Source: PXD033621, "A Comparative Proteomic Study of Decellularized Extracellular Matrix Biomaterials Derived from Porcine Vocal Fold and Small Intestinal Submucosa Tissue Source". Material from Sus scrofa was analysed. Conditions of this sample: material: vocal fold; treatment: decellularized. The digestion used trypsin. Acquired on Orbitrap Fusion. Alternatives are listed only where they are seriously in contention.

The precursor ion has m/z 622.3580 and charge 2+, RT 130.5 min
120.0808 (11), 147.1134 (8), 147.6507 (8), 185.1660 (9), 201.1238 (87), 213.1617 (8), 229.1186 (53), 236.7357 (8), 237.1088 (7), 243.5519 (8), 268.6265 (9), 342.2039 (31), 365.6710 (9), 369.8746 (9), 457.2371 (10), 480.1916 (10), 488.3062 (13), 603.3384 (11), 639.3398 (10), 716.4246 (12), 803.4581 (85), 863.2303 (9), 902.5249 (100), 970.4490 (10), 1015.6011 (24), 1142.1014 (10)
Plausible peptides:
  DLIVSLDDLLK, confident
Formula: C56H98N12O19
Calculated monoisotopic mass: 1242.7071 Da
Explained intensity: 77%
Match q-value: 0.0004
Observed mass: 1242.701 Da
What each peak is: y1 = 147.1134; y4 = 488.3062; y5 = 603.3384; y6 = 716.4246; y7 = 803.4581; y8 = 902.5249; y9 = 1015.6011; b2 = 229.1186; b3 = 342.2039; a2 = 201.1238; int. IV-CO = 185.1660; int. IV = 213.1617